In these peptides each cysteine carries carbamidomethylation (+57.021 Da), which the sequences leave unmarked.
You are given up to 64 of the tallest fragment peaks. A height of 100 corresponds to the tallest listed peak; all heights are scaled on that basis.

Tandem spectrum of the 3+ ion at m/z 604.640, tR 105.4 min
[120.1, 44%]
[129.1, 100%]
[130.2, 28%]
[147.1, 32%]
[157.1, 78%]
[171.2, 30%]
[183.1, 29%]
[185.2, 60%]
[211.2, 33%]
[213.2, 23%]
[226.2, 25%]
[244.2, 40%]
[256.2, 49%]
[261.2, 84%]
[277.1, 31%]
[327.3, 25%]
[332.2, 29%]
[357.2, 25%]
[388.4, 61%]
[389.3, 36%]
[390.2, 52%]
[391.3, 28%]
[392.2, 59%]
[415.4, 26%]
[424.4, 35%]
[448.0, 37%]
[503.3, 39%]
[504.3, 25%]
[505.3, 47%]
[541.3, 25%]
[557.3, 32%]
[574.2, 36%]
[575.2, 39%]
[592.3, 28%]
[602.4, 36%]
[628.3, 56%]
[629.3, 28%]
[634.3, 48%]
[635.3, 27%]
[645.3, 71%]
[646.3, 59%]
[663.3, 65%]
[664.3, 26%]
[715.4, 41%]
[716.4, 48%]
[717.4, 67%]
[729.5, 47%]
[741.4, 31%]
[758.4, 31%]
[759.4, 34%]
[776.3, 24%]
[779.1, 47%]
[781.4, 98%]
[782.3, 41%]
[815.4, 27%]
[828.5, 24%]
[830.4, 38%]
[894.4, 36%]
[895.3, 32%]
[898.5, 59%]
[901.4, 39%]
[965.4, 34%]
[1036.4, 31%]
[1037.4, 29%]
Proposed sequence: QTFNTAIAAIM[Oxidation]ELMNK
Probability correct: 99%
Alternative assignments: none in contention
Modifications: oxidation on M11 | Calculated mass: 1810.8957 Da | Share of listed intensity explained: 39% | Backbone bonds with an ion: 11 of 15 | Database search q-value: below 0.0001
Fragment annotation: 147.1 is y1, 261.2 is y2, 392.2 is y3, 505.3 is y4, 634.3 is y5, 781.4 is y6, 894.4 is y7, 965.4 is y8, 1036.4 is y9, 592.3 is b5, 663.3 is b6, 332.2 is b6++, 424.4 is b8++, 129.1 is y1-H2O, 574.2 is b5-H2O, 758.4 is b7-H2O, 415.4 is b8-H2O++, 645.3 is b6-H2O or b12-H2O++, 776.3 is b7 or b14++, 120.1 is Imm-F, 664.3 is b6 M+1, 782.3 is y6 M+1

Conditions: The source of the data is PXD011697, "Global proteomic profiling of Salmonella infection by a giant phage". The biological material was derived from Salmonella phage SPN3US. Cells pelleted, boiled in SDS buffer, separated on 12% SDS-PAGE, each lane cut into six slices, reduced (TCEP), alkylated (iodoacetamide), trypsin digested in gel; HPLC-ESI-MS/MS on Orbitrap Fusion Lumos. Recorded for this sample: material: cells; medium: M9CA medium with glucose. Cleaved with trypsin. For these measurements the instrument was Orbitrap Fusion Lumos. Fragment tolerance: 0.5 m/z.